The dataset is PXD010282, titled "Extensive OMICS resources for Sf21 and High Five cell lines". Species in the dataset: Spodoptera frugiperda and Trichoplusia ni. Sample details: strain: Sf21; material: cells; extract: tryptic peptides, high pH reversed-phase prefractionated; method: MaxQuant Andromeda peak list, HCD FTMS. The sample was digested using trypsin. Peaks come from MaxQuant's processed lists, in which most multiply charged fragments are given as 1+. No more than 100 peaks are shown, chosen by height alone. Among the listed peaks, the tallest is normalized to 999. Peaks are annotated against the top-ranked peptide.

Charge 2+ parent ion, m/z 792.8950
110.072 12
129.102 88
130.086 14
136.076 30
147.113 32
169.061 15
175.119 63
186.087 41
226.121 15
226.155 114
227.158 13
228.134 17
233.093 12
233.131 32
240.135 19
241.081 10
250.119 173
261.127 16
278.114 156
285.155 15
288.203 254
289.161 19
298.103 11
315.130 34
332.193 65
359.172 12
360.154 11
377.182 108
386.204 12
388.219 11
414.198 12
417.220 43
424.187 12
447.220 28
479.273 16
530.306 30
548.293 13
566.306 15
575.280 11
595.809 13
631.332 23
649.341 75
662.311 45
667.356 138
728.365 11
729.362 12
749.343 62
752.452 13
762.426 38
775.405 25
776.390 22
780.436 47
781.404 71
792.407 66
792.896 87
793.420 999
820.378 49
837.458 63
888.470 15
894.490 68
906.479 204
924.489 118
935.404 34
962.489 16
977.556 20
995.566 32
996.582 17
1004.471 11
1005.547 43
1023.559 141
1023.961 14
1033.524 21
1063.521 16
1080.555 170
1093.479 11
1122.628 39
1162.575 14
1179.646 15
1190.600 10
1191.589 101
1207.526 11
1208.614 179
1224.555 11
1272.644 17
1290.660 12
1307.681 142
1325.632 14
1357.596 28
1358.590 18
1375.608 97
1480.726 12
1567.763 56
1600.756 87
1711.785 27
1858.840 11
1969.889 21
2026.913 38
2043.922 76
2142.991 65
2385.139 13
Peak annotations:
y1 +R	175.12
y2 +N	289.16
y3 +Q	417.22
y4 +L	530.31
y6 +NH	781.40
y7 +I	894.49
y9 +GE	1080.56
y10 +Q	1208.61
y11 +V	1307.68
b2 +NY	278.11
b3 +V	377.18
y9-NH3	1063.52
y10-H2O	1190.60
y10-NH3	1191.59
y10-H2O++	595.81
y11-NH3	1290.66
b3-H2O	359.17
b3-NH3	360.15
a2	250.12
precursor++	792.90
internal-VQG	285.16
internal-QGE	315.13
internal-VQGE	414.20
imm(H)	110.07
imm(Y)	136.08
Likeliest peptide: NYVQGEINHLQNR
Chance of being right: 0.99
Theoretical neutral mass: 1583.7805 Da | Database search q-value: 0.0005 | Protein: Protein FAM136A (LOC118280027, A0A2H1W909) | Protein positions: 66-78 | Taxon: Spodoptera frugiperda